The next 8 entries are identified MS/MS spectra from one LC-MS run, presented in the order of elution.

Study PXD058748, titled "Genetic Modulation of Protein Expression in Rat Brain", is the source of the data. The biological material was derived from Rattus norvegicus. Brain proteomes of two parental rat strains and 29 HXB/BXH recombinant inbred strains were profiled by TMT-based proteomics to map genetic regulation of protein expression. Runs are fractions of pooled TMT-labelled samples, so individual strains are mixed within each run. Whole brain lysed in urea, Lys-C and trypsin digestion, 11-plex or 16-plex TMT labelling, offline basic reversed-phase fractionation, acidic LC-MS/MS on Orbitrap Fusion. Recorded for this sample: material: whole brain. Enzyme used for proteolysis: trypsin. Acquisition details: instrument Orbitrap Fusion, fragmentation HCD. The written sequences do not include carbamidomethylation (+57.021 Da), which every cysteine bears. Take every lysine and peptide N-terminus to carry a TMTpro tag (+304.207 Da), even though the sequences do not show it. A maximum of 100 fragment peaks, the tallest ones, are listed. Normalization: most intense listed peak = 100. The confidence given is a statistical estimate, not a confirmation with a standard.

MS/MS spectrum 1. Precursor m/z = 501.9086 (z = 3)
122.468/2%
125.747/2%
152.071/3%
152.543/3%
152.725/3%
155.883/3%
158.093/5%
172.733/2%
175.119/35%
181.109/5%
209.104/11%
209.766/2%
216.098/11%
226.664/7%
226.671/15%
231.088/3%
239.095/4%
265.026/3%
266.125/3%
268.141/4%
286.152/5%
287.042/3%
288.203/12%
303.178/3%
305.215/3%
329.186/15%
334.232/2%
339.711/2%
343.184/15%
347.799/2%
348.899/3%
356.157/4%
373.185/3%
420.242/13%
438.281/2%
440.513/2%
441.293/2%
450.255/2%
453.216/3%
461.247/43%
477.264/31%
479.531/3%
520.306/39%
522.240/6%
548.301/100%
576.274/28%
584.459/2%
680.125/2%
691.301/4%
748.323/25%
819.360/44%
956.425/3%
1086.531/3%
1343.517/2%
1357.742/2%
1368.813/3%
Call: DGAHAGDDASQR
Probability: 99%
Peak labels: y1 at 175.119, y2 at 303.178, y4 at 461.247, y5 at 576.274, y6 at 691.301, y7 at 748.323, y8 at 819.360, y9 at 956.425, b1 at 420.242, b2 at 477.264, b3 at 548.301, b4^2 at 343.184, b8^2 at 522.240, y1-NH3 at 158.093, y2-NH3 at 286.152, y3-NH3 at 373.185, a3 at 520.306, int(AH-CO) at 181.109, int(AH) at 209.104, int(SQ) at 216.098, int(GAH) at 266.125, whole tag at 305.215

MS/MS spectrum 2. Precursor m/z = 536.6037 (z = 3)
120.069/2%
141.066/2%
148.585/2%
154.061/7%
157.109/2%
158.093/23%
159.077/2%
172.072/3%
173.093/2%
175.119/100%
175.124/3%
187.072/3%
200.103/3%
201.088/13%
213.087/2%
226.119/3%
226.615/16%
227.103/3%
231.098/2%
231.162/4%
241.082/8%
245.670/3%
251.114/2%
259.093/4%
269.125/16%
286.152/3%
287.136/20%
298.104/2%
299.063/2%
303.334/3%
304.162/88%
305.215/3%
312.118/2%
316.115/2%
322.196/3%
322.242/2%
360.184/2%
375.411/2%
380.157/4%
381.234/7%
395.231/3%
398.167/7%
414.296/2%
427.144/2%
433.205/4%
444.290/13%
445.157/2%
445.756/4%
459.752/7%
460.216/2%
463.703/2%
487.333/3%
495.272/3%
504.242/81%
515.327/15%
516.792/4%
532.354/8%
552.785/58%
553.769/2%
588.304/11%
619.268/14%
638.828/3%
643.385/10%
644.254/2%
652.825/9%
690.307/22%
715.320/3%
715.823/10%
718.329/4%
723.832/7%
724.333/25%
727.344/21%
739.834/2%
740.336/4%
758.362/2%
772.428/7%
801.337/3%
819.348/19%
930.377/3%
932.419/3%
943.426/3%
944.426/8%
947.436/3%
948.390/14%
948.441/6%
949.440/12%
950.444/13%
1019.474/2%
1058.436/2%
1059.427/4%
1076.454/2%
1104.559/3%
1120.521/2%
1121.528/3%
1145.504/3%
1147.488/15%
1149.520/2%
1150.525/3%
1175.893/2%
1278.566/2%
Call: RAQEEADAEER
Probability: 99%
Peak labels: y1 at 175.119, y2 at 304.162, y3 at 433.205, y4 at 504.242, y5 at 619.268, y6 at 690.307, y7 at 819.348, y8 at 948.390, y9 at 1076.454, y10 at 1147.488, b1^2 at 231.162, b2 at 532.354, b4^2 at 395.231, b5^2 at 459.752, b6^2 at 495.272, b7 at 1104.559, b7^2 at 552.785, b8^2 at 588.304, b9^2 at 652.825, y1-H2O at 157.109, y1-NH3 at 158.093, y2-H2O at 286.152, y2-NH3 at 287.136, y7-H2O at 801.337, y8-H2O at 930.377, y9-H2O at 1058.436, y9-NH3 at 1059.427, b2-NH3 at 515.327, b3-NH3 at 643.385, b3-NH3^2 at 322.196, b4-NH3 at 772.428, int(AD-CO) at 159.077, int(EA-CO) at 173.093, int(AD) at 187.072, int(AQ) at 200.103, int(EA) at 201.088, int(EE-CO) at 231.098, int(EE-H2O) at 241.082, int(EE) at 259.093, int(EAD-H2O) at 298.104, int(EAD) at 316.115, int(EEAD) at 445.157, whole tag at 305.215

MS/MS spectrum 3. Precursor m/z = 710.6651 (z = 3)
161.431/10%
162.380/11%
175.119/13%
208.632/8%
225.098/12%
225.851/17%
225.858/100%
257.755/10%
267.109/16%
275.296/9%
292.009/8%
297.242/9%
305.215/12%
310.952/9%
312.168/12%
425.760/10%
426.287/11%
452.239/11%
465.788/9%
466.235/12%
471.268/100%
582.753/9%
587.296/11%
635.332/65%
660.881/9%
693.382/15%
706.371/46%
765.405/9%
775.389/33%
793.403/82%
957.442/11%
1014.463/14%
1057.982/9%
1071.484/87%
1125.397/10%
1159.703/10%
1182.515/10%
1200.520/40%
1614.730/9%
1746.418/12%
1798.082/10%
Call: SAGDASHEGGGGGAEDAAGPR
Probability: 90%
Peak labels: y1 at 175.119, y5 at 471.268, y11 at 957.442, y12 at 1014.463, y13 at 1071.484, y14 at 1200.520, b4 at 635.332, b5 at 706.371, b6 at 793.403, y3-NH3 at 312.168, y14-H2O at 1182.515, b6-H2O at 775.389, a6 at 765.405, int(SH) at 225.098, int(HE) at 267.109, whole tag at 305.215

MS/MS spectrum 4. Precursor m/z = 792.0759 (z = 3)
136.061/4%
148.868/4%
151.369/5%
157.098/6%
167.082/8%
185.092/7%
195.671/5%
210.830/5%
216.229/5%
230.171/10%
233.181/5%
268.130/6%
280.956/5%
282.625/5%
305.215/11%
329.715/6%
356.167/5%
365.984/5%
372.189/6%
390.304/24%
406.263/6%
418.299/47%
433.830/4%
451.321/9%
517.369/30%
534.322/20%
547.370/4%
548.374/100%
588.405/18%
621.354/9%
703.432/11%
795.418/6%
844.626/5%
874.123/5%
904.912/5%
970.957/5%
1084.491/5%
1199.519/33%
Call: TQSSSCEDLPSTTQPK
Probability: 99%
Peak labels: y1 at 451.321, y2 at 548.374, b1 at 406.263, b2 at 534.322, b3 at 621.354, b5 at 795.418, b7 at 1084.491, b8 at 1199.519, int(PS-CO) at 157.098, int(PS-H2O) at 167.082, int(PS) at 185.092, whole tag at 305.215

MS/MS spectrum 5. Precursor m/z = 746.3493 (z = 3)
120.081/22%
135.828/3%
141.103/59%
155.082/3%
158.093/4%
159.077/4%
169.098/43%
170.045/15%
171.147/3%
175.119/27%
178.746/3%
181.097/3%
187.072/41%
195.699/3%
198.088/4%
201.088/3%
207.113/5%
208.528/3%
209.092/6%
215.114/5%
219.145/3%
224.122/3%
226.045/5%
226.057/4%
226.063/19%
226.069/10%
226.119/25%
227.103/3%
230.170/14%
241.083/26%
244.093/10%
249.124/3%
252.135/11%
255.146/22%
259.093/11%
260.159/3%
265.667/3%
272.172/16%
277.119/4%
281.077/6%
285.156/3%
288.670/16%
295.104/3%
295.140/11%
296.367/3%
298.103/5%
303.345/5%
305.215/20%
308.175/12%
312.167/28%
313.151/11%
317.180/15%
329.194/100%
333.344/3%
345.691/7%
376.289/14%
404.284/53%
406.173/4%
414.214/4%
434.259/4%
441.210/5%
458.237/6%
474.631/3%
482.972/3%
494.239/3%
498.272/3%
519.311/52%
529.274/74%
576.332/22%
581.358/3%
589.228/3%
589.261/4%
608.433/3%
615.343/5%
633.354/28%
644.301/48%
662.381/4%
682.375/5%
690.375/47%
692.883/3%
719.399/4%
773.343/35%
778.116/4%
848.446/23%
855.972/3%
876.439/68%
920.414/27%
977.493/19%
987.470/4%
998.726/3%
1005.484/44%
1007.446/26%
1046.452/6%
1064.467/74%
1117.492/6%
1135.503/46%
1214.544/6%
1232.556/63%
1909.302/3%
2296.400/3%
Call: VDGGGGEEPAGSFEDAEGPR
Probability: 99%
Peak labels: y1 at 175.119, y2 at 272.172, y3 at 329.194, y4 at 458.237, y5 at 529.274, y6 at 644.301, y7 at 773.343, y8 at 920.414, y9 at 1007.446, y10 at 1064.467, y11 at 1135.503, y12 at 1232.556, b1 at 404.284, b2 at 519.311, b3 at 576.332, b4 at 633.354, b5 at 690.375, b7 at 876.439, b8 at 1005.484, y1-NH3 at 158.093, y2-NH3 at 255.146, y3-NH3 at 312.167, y4-NH3 at 441.210, y10-H2O at 1046.452, y11-H2O at 1117.492, y12-H2O at 1214.544, b4-H2O at 615.343, b8-H2O at 987.470, a1 at 376.289, a5 at 662.381, a7 at 848.446, a8 at 977.493, int(PA-CO) at 141.103, int(GP) at 155.082, int(GE-CO) at 159.077, int(PA) at 169.098, int(GE) at 187.072, int(AE) at 201.088, int(EP-H2O) at 209.092, int(PAG) at 226.119, int(EP) at 227.103, int(EE-H2O) at 241.083, int(GGE) at 244.093, int(FE-CO) at 249.124, int(EE) at 259.093, int(FE) at 277.119, int(PAGS) at 313.151, int(PAGSFE) at 589.261, imm(F) at 120.081, whole tag at 305.215

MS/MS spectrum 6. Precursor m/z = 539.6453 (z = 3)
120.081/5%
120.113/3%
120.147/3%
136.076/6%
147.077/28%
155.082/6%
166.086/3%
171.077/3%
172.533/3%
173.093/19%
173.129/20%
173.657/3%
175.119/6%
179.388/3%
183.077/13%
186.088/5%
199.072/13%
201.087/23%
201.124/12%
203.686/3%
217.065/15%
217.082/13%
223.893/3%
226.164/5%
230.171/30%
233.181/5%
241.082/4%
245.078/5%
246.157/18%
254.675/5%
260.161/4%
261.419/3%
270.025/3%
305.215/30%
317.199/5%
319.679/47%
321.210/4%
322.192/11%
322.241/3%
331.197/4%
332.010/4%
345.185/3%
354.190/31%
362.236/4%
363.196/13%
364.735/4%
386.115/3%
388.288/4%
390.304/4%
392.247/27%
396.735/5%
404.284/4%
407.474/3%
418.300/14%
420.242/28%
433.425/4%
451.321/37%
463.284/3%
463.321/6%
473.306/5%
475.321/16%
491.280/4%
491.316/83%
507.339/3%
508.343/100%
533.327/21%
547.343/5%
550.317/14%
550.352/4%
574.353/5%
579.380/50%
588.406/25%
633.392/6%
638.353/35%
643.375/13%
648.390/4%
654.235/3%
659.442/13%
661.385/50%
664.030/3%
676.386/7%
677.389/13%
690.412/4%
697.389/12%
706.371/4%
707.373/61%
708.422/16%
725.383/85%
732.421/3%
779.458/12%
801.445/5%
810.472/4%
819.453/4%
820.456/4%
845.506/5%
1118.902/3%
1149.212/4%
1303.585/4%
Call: SVM(+15.99)SLAEAGK
Probability: 99%
Peak labels: y1 at 451.321, y1^2 at 226.164, y2 at 508.343, y2^2 at 254.675, y3 at 579.380, y4 at 708.422, y5 at 779.458, b1 at 392.247, b2 at 491.316, b3 at 638.353, b4 at 725.383, y4-H2O at 690.412, b2-H2O at 473.306, b3-CH4SO at 574.353, b4-CH4SO at 661.385, b4-H2O at 707.373, b5-H2O at 820.456, b6-CH4SO at 845.506, a2 at 463.321, a4 at 697.389, int(AE-CO) at 173.093, int(SL-CO) at 173.129, int(AE-H2O) at 183.077, int(AE) at 201.087, int(SL) at 201.124, whole tag at 305.215

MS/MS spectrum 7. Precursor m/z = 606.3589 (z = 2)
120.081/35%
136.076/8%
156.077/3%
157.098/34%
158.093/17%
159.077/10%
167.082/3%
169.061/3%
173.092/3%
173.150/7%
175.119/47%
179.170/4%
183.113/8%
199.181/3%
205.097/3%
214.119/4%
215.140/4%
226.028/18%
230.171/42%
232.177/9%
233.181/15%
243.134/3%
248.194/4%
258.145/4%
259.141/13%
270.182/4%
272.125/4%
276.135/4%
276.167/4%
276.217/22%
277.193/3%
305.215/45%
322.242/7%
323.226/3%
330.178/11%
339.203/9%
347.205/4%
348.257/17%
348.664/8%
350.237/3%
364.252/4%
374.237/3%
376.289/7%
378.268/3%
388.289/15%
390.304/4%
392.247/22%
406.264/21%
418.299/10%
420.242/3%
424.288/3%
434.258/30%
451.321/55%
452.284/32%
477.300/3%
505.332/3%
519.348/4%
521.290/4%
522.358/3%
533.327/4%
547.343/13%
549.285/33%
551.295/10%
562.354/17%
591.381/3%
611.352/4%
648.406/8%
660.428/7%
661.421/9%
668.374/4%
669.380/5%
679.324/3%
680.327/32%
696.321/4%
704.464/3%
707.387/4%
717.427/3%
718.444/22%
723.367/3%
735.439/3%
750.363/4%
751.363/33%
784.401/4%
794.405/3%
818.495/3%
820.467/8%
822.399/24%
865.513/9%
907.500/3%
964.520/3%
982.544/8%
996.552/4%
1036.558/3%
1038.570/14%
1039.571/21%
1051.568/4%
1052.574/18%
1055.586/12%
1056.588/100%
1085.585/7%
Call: SLGVGFATR
Probability: 99%
Peak labels: y1 at 175.119, y2 at 276.167, y3 at 347.205, y5 at 551.295, y7 at 707.387, y8 at 820.467, b1 at 392.247, b2 at 505.332, b3 at 562.354, b4 at 661.421, b5 at 718.444, b6 at 865.513, y1-NH3 at 158.093, y2-NH3 at 259.141, y3-NH3 at 330.178, a1 at 364.252, int(GVG) at 214.119, int(LGV) at 270.182, int(GFA) at 276.135, imm(F) at 120.081, whole tag at 305.215

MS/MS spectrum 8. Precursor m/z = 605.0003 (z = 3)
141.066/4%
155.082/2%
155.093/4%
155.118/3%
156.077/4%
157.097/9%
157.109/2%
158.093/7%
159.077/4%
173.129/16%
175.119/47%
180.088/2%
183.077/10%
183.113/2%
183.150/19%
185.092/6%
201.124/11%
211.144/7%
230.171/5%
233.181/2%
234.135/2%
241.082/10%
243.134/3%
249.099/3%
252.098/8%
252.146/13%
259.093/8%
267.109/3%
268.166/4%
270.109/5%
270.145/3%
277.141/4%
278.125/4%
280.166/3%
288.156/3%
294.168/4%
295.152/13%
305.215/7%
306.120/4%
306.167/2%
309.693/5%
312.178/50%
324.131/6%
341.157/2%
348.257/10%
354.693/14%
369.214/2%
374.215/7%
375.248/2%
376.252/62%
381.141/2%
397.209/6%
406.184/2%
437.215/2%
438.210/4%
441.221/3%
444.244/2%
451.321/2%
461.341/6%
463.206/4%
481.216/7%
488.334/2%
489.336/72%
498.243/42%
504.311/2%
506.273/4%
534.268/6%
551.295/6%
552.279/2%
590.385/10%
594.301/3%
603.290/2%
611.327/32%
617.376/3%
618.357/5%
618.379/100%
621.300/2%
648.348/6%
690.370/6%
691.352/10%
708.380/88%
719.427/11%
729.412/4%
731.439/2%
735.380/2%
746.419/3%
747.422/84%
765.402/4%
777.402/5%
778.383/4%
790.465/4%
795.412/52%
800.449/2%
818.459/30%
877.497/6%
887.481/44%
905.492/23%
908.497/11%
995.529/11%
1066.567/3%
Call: ALEEASLSPLGEHR
Probability: 99%
Peak labels: y1 at 175.119, y2 at 312.178, y3 at 441.221, y4 at 498.243, y5 at 611.327, y5^2 at 306.167, y6 at 708.380, y6^2 at 354.693, y7 at 795.412, y8 at 908.497, y9 at 995.529, y10 at 1066.567, b1 at 376.252, b2 at 489.336, b3 at 618.379, b4 at 747.422, b5 at 818.459, b6 at 905.492, y1-H2O at 157.109, y1-NH3 at 158.093, y2-H2O at 294.168, y2-NH3 at 295.152, y4-NH3 at 481.216, y5-NH3 at 594.301, y6-H2O at 690.370, y6-NH3 at 691.352, y7-H2O at 777.402, y7-NH3 at 778.383, b4-H2O at 729.412, b5-H2O at 800.449, b6-H2O at 887.481, a1 at 348.257, a2 at 461.341, a3 at 590.385, a4 at 719.427, a5 at 790.465, a6 at 877.497, int(AS-H2O) at 141.066, int(SP-CO) at 157.097, int(AS) at 159.077, int(SL-CO) at 173.129, int(SL-H2O) at 183.113, int(PL-CO) at 183.150, int(SP) at 185.092, int(SL) at 201.124, int(PL) at 211.144, int(EE-H2O) at 241.082, int(LE) at 243.134, int(EH-H2O) at 249.099, int(EE) at 259.093, int(EH) at 267.109, int(PLG) at 268.166, int(SLS-H2O) at 270.145, int(SLS) at 288.156, int(GEH-H2O) at 306.120, int(GEH) at 324.131, int(PLGE) at 397.209, int(LGEH) at 437.215, int(PLGEH) at 534.268, whole tag at 305.215